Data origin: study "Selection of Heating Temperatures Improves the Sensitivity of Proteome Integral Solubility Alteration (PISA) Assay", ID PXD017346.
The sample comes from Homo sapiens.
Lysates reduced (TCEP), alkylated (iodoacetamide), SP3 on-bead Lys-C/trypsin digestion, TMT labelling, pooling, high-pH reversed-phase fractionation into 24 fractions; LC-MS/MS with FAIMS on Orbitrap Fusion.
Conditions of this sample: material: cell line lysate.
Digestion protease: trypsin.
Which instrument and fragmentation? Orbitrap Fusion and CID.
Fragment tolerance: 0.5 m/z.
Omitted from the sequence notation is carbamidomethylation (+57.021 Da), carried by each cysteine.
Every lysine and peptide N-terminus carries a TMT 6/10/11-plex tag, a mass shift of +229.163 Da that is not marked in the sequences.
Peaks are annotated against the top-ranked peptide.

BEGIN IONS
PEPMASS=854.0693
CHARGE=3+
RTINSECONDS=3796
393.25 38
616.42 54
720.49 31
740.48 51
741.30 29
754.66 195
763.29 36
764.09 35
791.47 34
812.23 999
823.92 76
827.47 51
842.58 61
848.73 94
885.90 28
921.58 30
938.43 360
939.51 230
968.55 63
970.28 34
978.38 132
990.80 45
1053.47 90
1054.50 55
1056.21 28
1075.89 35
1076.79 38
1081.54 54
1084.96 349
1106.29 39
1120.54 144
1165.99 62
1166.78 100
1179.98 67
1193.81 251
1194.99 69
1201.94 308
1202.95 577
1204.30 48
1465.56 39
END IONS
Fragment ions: 720.49 y6 | 791.47 y7 | 938.43 y8 | 740.48 y12^2 | 990.80 y16^2 | 1056.21 y17^2 | 968.55 b6 | 1081.54 b7 | 812.23 b11^2 | 978.38 b14^2 | 1193.81 b18^2 | 1053.47 a7 | 1084.96 y18^2 or b16^2 | 939.51 y8 M+1
Candidate: YGMNCLIQFEDFANVNAFR plus a sodium ion in place of a proton (+21.982 Da), site not determined
Assignment confidence: probable
From protein: NADP-dependent malic enzyme (ME1, P48163)
Protein's organism: Homo sapiens
Precursor neutral mass: 2559.186 Da